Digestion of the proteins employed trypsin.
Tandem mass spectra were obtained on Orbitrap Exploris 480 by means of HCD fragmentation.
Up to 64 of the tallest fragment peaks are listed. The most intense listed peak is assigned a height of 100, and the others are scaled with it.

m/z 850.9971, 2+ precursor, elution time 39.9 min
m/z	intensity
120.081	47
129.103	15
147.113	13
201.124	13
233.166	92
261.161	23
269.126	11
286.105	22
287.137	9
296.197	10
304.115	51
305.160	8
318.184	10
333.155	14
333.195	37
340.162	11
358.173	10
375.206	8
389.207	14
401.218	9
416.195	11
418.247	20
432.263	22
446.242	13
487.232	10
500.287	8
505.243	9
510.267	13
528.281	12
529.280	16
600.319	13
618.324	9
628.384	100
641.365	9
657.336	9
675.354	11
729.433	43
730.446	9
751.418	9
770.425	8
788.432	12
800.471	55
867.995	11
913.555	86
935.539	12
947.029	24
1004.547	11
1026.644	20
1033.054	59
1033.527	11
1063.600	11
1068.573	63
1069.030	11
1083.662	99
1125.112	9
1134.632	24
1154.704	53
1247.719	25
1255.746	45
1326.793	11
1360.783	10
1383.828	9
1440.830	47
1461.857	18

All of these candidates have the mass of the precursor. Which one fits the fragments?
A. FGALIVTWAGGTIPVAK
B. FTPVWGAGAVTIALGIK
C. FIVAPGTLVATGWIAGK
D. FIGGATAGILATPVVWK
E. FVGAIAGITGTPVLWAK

Best fit: D

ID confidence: 0.99
Fragment ions:
147.113	y1
333.195	y2
432.263	y3
628.384	y5
729.433	y6
800.471	y7
913.555	y8
1026.644	y9
1083.662	y10
1154.704	y11
1255.746	y12
1326.793	y13
1440.830	y15
261.161	b2
318.184	b3
375.206	b4
446.242	b5
618.324	b7
675.354	b8
788.432	b9
129.103	y1-H2O
529.280	b6-H2O
600.319	b7-H2O
657.336	b8-H2O
770.425	b9-H2O
233.166	a2
418.247	a5
287.137	int. GGAT
296.197	int. PVV
120.081	immonium F
Further peaks fit a co-eluting peptide: TSDIAGDGTTTATILAQAIYREGVK, charge 3, m/z 851.45; its peaks: b3 304.115, y6 751.418, y8 935.539, y9 1063.600, y10 1134.632, y11 1247.719, y13 1461.857